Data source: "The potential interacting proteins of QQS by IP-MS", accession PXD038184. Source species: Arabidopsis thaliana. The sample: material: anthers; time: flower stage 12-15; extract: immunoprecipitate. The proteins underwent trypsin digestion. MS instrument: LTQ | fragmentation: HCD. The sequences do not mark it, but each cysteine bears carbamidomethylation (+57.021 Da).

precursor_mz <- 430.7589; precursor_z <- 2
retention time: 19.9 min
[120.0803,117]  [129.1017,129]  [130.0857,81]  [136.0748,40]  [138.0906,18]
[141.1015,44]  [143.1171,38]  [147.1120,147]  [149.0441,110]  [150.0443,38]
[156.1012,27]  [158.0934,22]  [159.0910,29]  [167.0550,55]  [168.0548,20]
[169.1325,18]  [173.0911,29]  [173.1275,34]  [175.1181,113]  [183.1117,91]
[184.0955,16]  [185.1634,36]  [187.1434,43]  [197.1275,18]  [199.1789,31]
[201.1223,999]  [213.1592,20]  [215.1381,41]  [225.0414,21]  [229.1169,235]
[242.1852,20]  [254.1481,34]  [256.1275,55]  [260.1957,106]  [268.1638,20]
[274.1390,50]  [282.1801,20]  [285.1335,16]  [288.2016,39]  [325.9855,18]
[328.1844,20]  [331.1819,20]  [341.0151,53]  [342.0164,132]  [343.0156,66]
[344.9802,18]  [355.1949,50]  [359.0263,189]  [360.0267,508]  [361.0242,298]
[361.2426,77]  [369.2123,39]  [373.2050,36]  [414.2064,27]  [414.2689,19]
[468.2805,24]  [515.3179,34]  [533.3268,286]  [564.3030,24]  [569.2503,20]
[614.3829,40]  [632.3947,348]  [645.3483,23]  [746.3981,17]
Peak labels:
129.1017	y1-H2O
130.0857	y1-NH3
147.1120	y1
173.0911	int. TA
185.1634	int. LV-CO
187.1434	int. TL-CO
197.1275	int. TL-H2O
201.1223	a2
213.1592	int. LV
215.1381	int. TL
229.1169	b2
242.1852	y2-H2O
256.1275	int. TAT-H2O
260.1957	y2
274.1390	int. TAT
328.1844	b3
361.2426	y3
373.2050	int. VTAT
414.2689	y4-H2O
515.3179	y5-H2O
533.3268	y5
614.3829	y6-H2O
632.3947	y6
Rank 1: DLVTATLK (confidence 95%)
Modified residues: none; Mass error: +2.0 ppm; Intensity explained: 53%; Backbone bonds with an ion: 5 of 7; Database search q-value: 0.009